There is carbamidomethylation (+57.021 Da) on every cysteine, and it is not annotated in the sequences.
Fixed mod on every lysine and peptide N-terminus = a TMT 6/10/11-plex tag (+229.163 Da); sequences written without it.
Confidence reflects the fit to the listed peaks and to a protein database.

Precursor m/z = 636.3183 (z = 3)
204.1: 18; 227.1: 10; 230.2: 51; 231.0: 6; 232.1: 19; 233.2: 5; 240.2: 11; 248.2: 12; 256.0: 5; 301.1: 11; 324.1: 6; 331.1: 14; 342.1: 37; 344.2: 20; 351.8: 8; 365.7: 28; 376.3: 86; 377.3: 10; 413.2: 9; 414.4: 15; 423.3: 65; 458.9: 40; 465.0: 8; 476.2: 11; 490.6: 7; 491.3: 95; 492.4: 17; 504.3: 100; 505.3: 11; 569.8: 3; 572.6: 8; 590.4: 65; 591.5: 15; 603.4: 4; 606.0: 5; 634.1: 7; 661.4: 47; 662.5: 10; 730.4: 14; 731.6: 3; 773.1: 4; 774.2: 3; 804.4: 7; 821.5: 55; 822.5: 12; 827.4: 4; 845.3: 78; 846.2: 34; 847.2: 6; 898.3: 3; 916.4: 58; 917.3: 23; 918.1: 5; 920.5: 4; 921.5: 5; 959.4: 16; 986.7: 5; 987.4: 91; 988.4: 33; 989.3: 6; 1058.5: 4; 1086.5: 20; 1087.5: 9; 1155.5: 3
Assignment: NCPEDAAVCAVDK (0.99)
Mods: only the fixed ones
Chemical formula: C73[13C]8H133N19[15N]2O27S2
Calculated monoisotopic mass: 1905.9330 Da
Share of listed intensity explained: 78%
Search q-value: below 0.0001
Protein match: Cation-independent mannose-6-phosphate receptor (Igf2r, Q07113)
Protein positions: 524-536
Order not shown by the fragments: none
Peak identities: y1 (376.3) | y2 (491.3) | y3 (590.4) | y4 (661.4) | y4^2+ (331.1) | y5 (821.5) | y6 (920.5) | b1 (344.2) | b2 (504.3) | b3^2+ (301.1) | b4 (730.4) | b4^2+ (365.7) | b5 (845.3) | b5^2+ (423.3) | b6 (916.4) | b6^2+ (458.9) | b7 (987.4) | b8 (1086.5) | y5-NH3 (804.4) | b5-H2O (827.4) | b6-H2O (898.3) | a2 (476.2) | y1 isotope (377.3) | y2 isotope (492.4) | b2 isotope (505.3) | y3 isotope (591.5) | y4 isotope (662.5) | b4 isotope (731.6) | y5 isotope (822.5) | b5 isotope (846.2) | b6 isotope (917.3) | b7 isotope (988.4) | b8 isotope (1087.5)

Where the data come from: Sample source (organism): Mus musculus. Mice were treated with chemotherapy (doxorubicin, cyclophosphamide and paclitaxel) to relate intestinal inflammation, gut microbiome changes and cognitive changes. Proteins were quantified in one TMT multiplex combining treated and control samples, split into basic-pH super-fractions. Proteins were digested with trypsin. MS/MS acquired on Orbitrap Eclipse. Fragments were measured at unit resolution, so match them within 0.5 m/z.